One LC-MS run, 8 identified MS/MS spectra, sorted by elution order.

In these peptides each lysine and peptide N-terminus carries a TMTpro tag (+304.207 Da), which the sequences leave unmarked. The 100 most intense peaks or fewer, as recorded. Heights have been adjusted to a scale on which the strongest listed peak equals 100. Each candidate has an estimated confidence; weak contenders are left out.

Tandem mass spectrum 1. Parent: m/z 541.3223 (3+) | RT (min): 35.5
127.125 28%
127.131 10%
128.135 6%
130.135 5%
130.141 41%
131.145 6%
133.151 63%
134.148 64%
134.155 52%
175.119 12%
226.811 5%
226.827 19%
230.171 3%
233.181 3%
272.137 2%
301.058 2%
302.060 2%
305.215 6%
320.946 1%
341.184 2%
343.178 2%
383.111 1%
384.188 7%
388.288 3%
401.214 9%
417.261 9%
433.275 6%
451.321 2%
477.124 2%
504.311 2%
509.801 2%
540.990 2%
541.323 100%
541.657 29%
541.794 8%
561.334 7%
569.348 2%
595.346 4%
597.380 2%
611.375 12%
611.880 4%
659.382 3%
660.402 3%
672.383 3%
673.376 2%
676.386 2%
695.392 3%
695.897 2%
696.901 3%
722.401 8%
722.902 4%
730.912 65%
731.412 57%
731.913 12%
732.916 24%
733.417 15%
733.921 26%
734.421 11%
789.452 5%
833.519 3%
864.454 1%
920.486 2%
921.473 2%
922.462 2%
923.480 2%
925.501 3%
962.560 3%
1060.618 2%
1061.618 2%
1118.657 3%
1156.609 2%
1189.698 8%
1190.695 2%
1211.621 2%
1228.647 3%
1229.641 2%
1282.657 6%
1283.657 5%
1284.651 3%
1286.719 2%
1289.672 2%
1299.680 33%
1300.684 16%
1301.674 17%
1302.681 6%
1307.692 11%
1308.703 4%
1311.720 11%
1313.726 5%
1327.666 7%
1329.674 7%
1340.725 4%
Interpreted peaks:
127.13 → tag reporter
127.13 → tag reporter
128.14 → tag reporter
130.14 → tag reporter
130.14 → tag reporter
131.15 → tag reporter
133.15 → tag reporter
134.15 → tag reporter
134.16 → tag reporter
175.12 → y1
305.22 → intact tag
384.19 → y3-NH3
401.21 → y3
417.26 → y4^2
433.28 → b1
504.31 → b2
541.32 → prec^3
541.66 → prec^3 M+1
561.33 → b3
595.35 → y8^2
611.38 → b6^2
611.88 → b6^2 M+1
660.40 → b4
789.45 → b5
833.52 → y4
962.56 → y5
1118.66 → y7
1189.70 → y8
1190.70 → y8 M+1
Sequences that fit: {"QAGVEKPER": "99%"}
Calculated monoisotopic mass: 1620.9444 Da
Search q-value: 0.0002

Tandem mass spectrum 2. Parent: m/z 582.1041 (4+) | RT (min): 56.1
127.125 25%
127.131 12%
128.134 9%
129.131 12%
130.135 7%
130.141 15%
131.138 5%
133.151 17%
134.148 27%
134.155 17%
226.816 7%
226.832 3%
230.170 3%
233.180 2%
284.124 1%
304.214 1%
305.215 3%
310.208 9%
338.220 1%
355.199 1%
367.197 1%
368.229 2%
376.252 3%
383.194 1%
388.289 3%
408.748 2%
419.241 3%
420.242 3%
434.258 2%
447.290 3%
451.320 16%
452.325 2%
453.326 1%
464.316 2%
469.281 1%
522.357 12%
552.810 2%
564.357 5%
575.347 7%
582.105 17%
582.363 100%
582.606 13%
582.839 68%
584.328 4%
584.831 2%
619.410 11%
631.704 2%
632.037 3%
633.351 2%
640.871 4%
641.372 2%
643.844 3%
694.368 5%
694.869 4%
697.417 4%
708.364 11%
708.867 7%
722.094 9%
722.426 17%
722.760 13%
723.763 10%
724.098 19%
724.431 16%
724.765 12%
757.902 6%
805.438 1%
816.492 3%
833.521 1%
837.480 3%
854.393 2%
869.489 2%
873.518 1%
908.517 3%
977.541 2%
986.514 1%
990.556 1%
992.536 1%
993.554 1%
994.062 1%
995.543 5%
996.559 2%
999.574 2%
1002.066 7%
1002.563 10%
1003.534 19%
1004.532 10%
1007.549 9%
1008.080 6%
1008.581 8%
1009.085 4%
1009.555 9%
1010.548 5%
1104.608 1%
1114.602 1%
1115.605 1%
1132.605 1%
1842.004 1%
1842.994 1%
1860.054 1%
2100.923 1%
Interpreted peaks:
127.13 → tag reporter
127.13 → tag reporter
128.13 → tag reporter
129.13 → tag reporter
130.14 → tag reporter
130.14 → tag reporter
131.14 → tag reporter
133.15 → tag reporter
134.15 → tag reporter
134.16 → tag reporter
304.21 → y2^2
305.22 → intact tag
408.75 → y4-NH3^2
420.24 → b1
451.32 → y1
452.33 → y1 M+1
582.11 → prec^4
584.33 → b5^2
584.83 → b5^2 M+1
640.87 → b6^2
641.37 → b6^2 M+1
697.42 → b7^2
816.49 → y4-NH3
833.52 → y4
Sequences that fit: {"DEKGELLVPERK": "90%"}
Calculated monoisotopic mass: 2324.3885 Da
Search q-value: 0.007

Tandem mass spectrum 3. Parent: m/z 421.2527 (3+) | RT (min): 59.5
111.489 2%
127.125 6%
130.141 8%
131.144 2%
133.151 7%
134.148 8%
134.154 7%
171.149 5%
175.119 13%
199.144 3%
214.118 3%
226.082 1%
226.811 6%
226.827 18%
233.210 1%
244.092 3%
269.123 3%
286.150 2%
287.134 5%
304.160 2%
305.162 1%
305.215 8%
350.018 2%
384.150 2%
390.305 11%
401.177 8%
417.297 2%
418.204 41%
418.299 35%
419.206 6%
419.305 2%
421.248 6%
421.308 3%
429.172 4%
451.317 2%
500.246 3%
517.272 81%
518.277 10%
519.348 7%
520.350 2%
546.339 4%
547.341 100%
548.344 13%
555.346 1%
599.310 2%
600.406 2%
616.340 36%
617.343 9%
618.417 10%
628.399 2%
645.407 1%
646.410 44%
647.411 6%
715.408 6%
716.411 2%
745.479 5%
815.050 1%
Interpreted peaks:
127.13 → tag reporter
130.14 → tag reporter
131.14 → tag reporter
133.15 → tag reporter
134.15 → tag reporter
134.15 → tag reporter
171.15 → internal-VV-CO
175.12 → y1
199.14 → internal-VV
214.12 → internal-VN
226.08 → internal-NE-H2O
244.09 → internal-NE
286.15 → y2-H2O
287.13 → y2-NH3
304.16 → y2
305.22 → intact tag
390.31 → a1
401.18 → y3-NH3
418.20 → y3
418.30 → b1
419.21 → y3 M+1
419.31 → b1 M+1
500.25 → y4-NH3
517.27 → y4
518.28 → y4 M+1
519.35 → a2
520.35 → a2 M+1
547.34 → b2
548.34 → b2 M+1
599.31 → y5-NH3
616.34 → y5
617.34 → y5 M+1
618.42 → a3
628.40 → b3-H2O
646.41 → b3
647.41 → b3 M+1
715.41 → y6
716.41 → y6 M+1
745.48 → b4
Sequences that fit: {"LEVVVNER": "99%"}
Calculated monoisotopic mass: 1260.7362 Da
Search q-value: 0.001

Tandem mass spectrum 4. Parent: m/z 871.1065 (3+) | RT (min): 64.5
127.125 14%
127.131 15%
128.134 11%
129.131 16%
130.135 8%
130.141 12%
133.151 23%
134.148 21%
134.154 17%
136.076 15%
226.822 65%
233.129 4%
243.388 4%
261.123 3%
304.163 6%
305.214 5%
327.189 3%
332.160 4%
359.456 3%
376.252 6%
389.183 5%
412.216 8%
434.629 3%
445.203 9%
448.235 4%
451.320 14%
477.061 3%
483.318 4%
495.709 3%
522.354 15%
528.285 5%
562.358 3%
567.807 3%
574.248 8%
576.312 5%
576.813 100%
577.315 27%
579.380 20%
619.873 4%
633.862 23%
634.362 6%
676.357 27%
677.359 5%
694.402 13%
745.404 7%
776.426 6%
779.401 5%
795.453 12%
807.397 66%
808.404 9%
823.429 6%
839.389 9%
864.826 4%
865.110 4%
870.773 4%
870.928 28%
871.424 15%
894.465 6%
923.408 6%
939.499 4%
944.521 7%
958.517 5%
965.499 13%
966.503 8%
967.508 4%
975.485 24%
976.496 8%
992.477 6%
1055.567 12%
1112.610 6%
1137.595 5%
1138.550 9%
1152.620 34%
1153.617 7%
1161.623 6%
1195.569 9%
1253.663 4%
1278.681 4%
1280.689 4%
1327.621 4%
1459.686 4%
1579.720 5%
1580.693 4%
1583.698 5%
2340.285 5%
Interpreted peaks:
127.13 → tag reporter
127.13 → tag reporter
128.13 → tag reporter
129.13 → tag reporter
130.14 → tag reporter
130.14 → tag reporter
133.15 → tag reporter
134.15 → tag reporter
134.15 → tag reporter
136.08 → Imm-Y
233.13 → internal-PY-CO
261.12 → internal-PY
305.21 → intact tag
332.16 → internal-PAY
376.25 → b1
389.18 → internal-PAYG
451.32 → y1
522.35 → y2
528.29 → y7^2
562.36 → y3-NH3
567.81 → y8-H2O^2
574.25 → internal-PPYTD
576.81 → y8^2
577.32 → y8^2 M+1
579.38 → y3
676.36 → b4
677.36 → b4 M+1
694.40 → y4
779.40 → a5
795.45 → y5
807.40 → b5
808.40 → b5 M+1
865.11 → prec-H2O^3
958.52 → y6
975.49 → b7
976.50 → b7 M+1
1055.57 → y7
1138.55 → b8
1152.62 → y8
1153.62 → y8 M+1
1195.57 → b9
1253.66 → y9
1459.69 → b11
Sequences that fit: {"AQGDMPAYGYTPPYTDGAK": "99%"}
Calculated monoisotopic mass: 2610.2921 Da
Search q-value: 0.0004

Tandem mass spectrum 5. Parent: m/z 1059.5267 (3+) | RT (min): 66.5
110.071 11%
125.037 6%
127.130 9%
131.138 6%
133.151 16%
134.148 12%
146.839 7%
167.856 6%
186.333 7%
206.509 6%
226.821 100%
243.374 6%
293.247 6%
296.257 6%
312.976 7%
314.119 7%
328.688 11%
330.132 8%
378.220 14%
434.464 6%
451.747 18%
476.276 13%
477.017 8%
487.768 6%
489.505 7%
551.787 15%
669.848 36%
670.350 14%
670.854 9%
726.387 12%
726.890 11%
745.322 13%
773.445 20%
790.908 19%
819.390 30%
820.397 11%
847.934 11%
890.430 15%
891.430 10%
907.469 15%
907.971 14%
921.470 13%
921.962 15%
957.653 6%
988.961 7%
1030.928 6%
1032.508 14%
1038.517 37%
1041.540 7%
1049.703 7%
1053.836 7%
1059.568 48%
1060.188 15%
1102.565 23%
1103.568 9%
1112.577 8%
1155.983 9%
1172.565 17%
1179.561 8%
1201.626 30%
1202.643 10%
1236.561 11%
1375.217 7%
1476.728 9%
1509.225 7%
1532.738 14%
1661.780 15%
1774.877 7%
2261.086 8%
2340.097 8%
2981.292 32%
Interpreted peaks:
110.07 → Imm-H
127.13 → tag reporter
131.14 → tag reporter
133.15 → tag reporter
134.15 → tag reporter
476.28 → b2
669.85 → b10^2
670.35 → b10^2 M+1
670.85 → b10^2 M+2
726.39 → b11^2
726.89 → b11^2 M+1
773.45 → b5
790.91 → b12^2
819.39 → y9
820.40 → y9 M+1
847.93 → b14^2
890.43 → y10
891.43 → y10 M+1
921.47 → b15^2
1032.51 → y12
1053.84 → prec-NH3^3
1102.57 → b8
1103.57 → b8 M+1
1172.57 → y14-CH4SO
1201.63 → b9
1236.56 → y14
1532.74 → y18-CH4SO
1661.78 → y19-CH4SO
2340.10 → y25-CH4SO
Sequences that fit: {"GNPTVEAEVHLEGGFVGM[Oxidation]AAAPSGASTGSR": "90%"}
Calculated monoisotopic mass: 3175.5529 Da
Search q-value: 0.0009

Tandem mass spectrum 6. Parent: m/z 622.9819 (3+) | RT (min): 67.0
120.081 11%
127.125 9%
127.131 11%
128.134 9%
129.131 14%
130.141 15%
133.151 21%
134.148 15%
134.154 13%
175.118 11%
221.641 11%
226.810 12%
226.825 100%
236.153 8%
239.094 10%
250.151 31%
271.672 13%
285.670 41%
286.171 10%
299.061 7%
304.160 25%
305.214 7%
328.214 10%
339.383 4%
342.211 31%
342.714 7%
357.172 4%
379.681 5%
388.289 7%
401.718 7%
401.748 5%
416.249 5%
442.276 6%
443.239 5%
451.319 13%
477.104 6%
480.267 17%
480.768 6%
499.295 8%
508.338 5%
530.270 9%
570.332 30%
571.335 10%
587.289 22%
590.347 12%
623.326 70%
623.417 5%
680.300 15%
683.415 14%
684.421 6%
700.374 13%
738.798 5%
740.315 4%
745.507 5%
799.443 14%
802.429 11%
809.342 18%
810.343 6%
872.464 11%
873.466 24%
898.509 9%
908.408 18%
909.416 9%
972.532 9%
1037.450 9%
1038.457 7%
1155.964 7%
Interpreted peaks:
120.08 → Imm-F
127.13 → tag reporter
127.13 → tag reporter
128.13 → tag reporter
129.13 → tag reporter
130.14 → tag reporter
133.15 → tag reporter
134.15 → tag reporter
134.15 → tag reporter
175.12 → y1
221.64 → b1^2
250.15 → b2^2
285.67 → b3^2
286.17 → b3^2 M+1
304.16 → y2
305.21 → intact tag
342.21 → b4^2
342.71 → b4^2 M+1
442.28 → b1
480.27 → b6^2
480.77 → b6^2 M+1
499.30 → b2
570.33 → b3
571.34 → b3 M+1
680.30 → y5
683.42 → b4
684.42 → b4 M+1
809.34 → y6
810.34 → y6 M+1
908.41 → y7
909.42 → y7 M+1
1037.45 → y8
1038.46 → y8 M+1
Sequences that fit: {"HGALFEVEFNDER": "99%"}
Calculated monoisotopic mass: 1865.9233 Da
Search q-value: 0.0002

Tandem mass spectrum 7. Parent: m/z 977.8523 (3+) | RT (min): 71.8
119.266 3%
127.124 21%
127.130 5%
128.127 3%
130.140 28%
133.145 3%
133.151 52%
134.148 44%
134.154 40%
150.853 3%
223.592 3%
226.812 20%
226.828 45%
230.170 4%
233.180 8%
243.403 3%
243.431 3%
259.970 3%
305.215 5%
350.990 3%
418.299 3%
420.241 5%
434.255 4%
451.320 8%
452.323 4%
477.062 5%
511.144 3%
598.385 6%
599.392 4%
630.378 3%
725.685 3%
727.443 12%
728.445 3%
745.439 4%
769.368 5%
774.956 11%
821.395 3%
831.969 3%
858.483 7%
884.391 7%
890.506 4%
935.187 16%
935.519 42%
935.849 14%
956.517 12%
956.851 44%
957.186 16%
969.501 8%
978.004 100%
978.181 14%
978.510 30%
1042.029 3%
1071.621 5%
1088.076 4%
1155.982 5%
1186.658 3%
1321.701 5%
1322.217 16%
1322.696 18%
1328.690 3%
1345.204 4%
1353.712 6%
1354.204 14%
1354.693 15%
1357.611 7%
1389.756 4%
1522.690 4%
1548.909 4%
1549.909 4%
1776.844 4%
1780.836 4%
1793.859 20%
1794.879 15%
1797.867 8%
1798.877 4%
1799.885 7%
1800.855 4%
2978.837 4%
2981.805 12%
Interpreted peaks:
127.12 → tag reporter
127.13 → tag reporter
128.13 → tag reporter
130.14 → tag reporter
133.15 → tag reporter
133.15 → tag reporter
134.15 → tag reporter
134.15 → tag reporter
305.22 → intact tag
434.26 → b1
630.38 → b3-CH4SO
727.44 → y6
728.45 → y6 M+1
774.96 → y10^2
831.97 → y11^2
858.48 → b5-CH4SO
890.51 → y7
956.52 → prec-CH4SO^3
1548.91 → y10
1549.91 → y10 M+1
Sequences that fit: {"EM[Oxidation]LLDAM[Oxidation]ENPEKYPQLTIR": "90%"}
Calculated monoisotopic mass: 2930.5379 Da
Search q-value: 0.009

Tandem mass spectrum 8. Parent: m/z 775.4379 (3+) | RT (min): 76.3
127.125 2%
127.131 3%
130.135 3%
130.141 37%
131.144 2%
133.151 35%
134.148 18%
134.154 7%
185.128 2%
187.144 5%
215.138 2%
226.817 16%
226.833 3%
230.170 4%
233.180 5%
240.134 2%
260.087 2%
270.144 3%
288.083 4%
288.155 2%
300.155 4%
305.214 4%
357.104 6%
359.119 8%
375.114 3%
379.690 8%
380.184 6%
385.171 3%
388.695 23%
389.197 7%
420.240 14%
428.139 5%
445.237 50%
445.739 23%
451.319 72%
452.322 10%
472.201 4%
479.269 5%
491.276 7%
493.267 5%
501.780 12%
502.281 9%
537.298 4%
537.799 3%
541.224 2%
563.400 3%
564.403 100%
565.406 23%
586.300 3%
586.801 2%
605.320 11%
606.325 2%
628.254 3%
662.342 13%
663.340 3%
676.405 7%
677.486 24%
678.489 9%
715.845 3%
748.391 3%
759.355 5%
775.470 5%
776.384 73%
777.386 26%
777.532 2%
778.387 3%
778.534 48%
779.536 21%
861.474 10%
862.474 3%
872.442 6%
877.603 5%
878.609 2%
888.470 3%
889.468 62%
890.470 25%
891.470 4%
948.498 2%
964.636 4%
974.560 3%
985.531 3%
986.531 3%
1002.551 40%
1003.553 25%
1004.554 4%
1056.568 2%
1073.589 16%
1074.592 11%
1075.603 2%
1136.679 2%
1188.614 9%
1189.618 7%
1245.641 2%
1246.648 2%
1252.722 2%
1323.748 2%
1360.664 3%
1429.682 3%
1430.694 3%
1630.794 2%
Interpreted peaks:
127.13 → tag reporter
127.13 → tag reporter
130.14 → tag reporter
130.14 → tag reporter
131.14 → tag reporter
133.15 → tag reporter
134.15 → tag reporter
134.15 → tag reporter
185.13 → internal-LA
187.14 → internal-TI-CO
215.14 → internal-TI
260.09 → internal-GDS
270.14 → internal-SVT-H2O
288.08 → internal-DGD
288.16 → internal-SVT
300.16 → internal-LAD
305.21 → intact tag
359.12 → internal-ADGD
375.11 → internal-DGDS
420.24 → b1
451.32 → y1
452.32 → y1 M+1
491.28 → b2
564.40 → y2
565.41 → y2 M+1
605.32 → b3
606.33 → b3 M+1
662.34 → b4
663.34 → b4 M+1
677.49 → y3
678.49 → y3 M+1
759.36 → b5-NH3
778.53 → y4
779.54 → y4 M+1
861.47 → a6
862.47 → a6 M+1
872.44 → b6-NH3
877.60 → y5
878.61 → y5 M+1
889.47 → b6
890.47 → b6 M+1
891.47 → b6 M+2
964.64 → y6
974.56 → a7
985.53 → b7-NH3
986.53 → b7-NH3 M+1
1002.55 → b7
1003.55 → b7 M+1
1004.55 → b7 M+2
1056.57 → b8-NH3
1073.59 → b8
1074.59 → b8 M+1
1075.60 → b8 M+2
1136.68 → y8
1188.61 → b9
1189.62 → b9 M+1
1245.64 → b10
1246.65 → b10 M+1
1360.66 → b11
1429.68 → b12-H2O
1430.69 → b12-H2O M+1
1630.79 → b14-NH3
Sequences that fit: {"DANGNLLADGDSVTIIK": "99%"}
Calculated monoisotopic mass: 2323.2880 Da
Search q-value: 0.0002

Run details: The protease used was trypsin. What were the spectra measured on? Orbitrap Fusion Lumos.